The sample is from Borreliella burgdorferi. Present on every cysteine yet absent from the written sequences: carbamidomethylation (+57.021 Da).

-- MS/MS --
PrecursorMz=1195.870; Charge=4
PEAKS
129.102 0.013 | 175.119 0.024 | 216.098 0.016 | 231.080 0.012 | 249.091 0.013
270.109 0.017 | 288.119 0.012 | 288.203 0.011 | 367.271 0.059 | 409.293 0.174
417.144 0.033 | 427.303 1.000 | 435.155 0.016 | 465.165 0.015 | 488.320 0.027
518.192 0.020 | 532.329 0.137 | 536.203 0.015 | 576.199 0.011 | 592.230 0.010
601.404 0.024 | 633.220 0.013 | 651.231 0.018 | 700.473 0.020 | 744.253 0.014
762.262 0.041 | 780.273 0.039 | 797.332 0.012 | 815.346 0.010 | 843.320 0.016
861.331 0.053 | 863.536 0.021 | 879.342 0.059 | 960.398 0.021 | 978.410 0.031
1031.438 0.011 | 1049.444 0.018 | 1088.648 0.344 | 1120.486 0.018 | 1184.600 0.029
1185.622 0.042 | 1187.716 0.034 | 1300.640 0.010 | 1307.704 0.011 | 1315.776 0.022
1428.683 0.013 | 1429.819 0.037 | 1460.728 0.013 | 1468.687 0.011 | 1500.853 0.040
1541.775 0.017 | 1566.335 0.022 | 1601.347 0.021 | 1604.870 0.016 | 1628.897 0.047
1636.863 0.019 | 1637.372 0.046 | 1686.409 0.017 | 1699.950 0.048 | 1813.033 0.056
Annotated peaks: none
Peptide candidates: no peptide assigned
Observed mass: 4779.451 Da